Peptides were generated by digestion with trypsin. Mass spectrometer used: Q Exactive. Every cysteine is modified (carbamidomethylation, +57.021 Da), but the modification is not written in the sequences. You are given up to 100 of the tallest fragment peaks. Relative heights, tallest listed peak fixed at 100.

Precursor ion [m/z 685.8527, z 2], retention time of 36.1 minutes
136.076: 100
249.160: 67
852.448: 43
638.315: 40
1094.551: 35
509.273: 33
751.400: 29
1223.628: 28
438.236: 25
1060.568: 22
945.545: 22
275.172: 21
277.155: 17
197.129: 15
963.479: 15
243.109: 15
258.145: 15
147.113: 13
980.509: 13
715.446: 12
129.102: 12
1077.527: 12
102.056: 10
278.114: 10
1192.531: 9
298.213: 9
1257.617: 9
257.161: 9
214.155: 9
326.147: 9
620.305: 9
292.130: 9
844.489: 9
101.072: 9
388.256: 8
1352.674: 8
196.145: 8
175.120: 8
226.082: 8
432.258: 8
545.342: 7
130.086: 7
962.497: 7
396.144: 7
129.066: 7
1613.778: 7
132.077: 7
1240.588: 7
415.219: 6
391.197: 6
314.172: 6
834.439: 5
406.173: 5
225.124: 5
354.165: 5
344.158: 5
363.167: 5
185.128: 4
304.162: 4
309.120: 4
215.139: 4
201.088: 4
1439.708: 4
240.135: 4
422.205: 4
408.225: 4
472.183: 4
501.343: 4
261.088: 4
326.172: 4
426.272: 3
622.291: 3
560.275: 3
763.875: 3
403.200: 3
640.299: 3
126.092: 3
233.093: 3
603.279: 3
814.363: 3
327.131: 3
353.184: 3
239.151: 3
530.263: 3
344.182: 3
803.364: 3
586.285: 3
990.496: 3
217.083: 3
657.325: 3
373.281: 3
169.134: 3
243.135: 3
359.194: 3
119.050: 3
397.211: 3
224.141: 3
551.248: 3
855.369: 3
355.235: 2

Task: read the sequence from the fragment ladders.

The precursor ion (m/z 685.8527, charge 2+) has a neutral mass of 1369.691 Da.

The y ions, taken from the C-terminus, build up from water plus a proton (19.018):
y1 147.113: +128.095 = K
y2 275.172: +128.059 = Q
y3 438.236: +163.064 = Y
y4 509.273: +71.037 = A
y5 638.315: +129.042 = E
y6 751.400: +113.085 = L/I
y7 852.448: +101.048 = T
y8 980.509: +128.061 = Q
y9 1094.551: +114.042 = N
y10 1257.617: +163.066 = Y
Last y ion to whole peptide (MH+): 113.08 = L/I

The b-ion series, read from the N-terminus, with a start of 1.007 (one proton):
b2 277.155: +276.148 = a gap (could be L/I + Y, in either order)
b3 391.197: +114.042 = N
b5 620.305: +229.108 = a gap (could be Q + T, in either order)

The assignment is IYNQTIEAYQK, and calculation gives its mass as 1369.688 Da. Caveat: nothing in these steps tells L from I.

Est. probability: 99%
Peak identities:
  101.072 Q immonium
  102.056 E immonium
  129.102 y1-H2O
  130.086 y1-NH3
  136.076 Y immonium
  147.113 y1
  197.129 internal TI-H2O
  201.088 internal EA
  215.139 internal TI
  225.124 internal IE-H2O
  243.109 internal NQ
  243.135 internal IE
  249.160 a2
  257.161 y2-H2O
  258.145 y2-NH3
  275.172 y2
  277.155 b2
  278.114 internal YN
  292.130 internal YQ
  314.172 internal IEA
  326.147 internal NQT-H2O
  326.172 internal TIE-H2O
  344.158 internal NQT
  344.182 internal TIE
  363.167 internal AYQ
  391.197 b3
  406.173 internal YNQ
  415.219 internal TIEA
  438.236 y3
  509.273 y4
  603.279 b5-NH3
  620.305 b5
  638.315 y5
  751.400 y6
  834.439 y7-H2O
  852.448 y7
  962.497 y8-H2O
  963.479 y8-NH3
  980.509 y8
  1077.527 y9-NH3
  1094.551 y9
  1240.588 y10-NH3
  1257.617 y10